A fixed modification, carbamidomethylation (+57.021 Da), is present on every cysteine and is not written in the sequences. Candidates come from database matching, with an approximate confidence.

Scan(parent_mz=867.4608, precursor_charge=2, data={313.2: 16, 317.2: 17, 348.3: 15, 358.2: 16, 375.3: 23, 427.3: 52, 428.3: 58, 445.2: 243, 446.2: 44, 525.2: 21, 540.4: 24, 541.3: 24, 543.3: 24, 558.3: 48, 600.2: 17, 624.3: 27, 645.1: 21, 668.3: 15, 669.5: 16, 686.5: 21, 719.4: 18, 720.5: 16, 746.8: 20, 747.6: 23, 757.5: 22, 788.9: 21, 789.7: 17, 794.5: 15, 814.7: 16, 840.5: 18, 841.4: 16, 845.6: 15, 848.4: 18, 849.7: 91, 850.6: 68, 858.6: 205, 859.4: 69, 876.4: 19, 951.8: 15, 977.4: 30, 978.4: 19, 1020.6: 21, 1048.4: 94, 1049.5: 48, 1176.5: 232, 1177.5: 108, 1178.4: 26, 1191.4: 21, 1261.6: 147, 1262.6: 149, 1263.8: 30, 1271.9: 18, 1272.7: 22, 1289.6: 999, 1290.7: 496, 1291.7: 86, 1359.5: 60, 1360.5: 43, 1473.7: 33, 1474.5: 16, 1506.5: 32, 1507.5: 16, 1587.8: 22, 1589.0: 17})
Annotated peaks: {"1289.6": "b12", "1290.7": "b12 iso1", "445.2": "y4", "1176.5": "b11", "858.6": "prec-H2O++", "1262.6": "y12", "1261.6": "a12", "1177.5": "b11 iso1", "1048.4": "b10", "427.3": "y4-H2O", "1049.5": "b10 iso1", "558.3": "y5", "446.2": "y4 iso1", "1473.7": "b14", "1263.8": "y12 iso1", "977.4": "b9", "543.3": "b5", "541.3": "y5-NH3", "375.3": "b3", "757.5": "y7", "1272.7": "b12-NH3", "1587.8": "b15", "525.2": "b5-H2O", "978.4": "b9 iso1", "1589.0": "b15 iso1", "1474.5": "b14 iso1"}
Candidates:
#1 ARFPAGFETAQLPSNK [almost certain]
Modifications: none
Formula: C78H120N22O23
Monoisotopic mass: 1732.8897 Da
Error: +10.0 ppm
Share of listed intensity explained: 75%
Protein: 1-Cys peroxiredoxin B (Os07g0638400, P0C5D1)
Location: 196-211

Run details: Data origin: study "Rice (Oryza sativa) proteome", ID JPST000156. Sample origin: Oryza sativa. Sample details: material: undifferentiated cultured cells; extract: tryptic digest; fraction: IEF fraction 5. Proteolytic enzyme: trypsin. Data acquired on LTQ Orbitrap. Fragment tolerance: 0.5 m/z.